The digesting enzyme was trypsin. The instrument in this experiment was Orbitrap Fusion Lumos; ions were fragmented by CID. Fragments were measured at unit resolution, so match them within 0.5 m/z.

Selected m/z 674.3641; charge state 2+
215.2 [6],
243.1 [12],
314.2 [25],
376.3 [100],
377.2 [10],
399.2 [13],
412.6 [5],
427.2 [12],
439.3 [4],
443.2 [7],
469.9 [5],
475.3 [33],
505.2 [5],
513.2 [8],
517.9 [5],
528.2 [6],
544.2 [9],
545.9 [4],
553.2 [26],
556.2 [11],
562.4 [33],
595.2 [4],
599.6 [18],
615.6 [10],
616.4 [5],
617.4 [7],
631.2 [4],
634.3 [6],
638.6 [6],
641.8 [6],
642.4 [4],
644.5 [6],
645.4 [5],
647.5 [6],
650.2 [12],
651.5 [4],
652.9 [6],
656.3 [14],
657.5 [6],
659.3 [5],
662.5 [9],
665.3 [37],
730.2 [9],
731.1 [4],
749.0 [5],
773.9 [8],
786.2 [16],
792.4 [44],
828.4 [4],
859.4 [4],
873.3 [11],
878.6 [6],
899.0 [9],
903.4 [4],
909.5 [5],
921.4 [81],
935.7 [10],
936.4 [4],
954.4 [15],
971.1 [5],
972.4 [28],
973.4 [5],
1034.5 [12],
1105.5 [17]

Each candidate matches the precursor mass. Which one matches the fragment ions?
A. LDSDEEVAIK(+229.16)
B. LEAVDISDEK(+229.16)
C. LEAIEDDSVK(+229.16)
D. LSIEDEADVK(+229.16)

C
b and y ions matched to peaks: 5 for A, 13 for B, 17 for C and 9 for D.

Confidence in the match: 99%
Matched peaks:
mz,ion
215.2,a(2)
243.1,b(2)
314.2,b(3)
376.3,y(1)
377.2,y(1) 13C
399.2,a(4)
427.2,b(4)
475.3,y(2)
517.9,y(7)++
528.2,a(5)
553.2,y(8)++
556.2,b(5)
562.4,y(3)
659.3,y(4)-H2O
665.3,precursor-H2O++
786.2,b(7)
792.4,y(5)
873.3,b(8)
903.4,y(6)-H2O
921.4,y(6)
954.4,b(9)-H2O
972.4,b(9)
973.4,b(9) 13C
1034.5,y(7)
1105.5,y(8)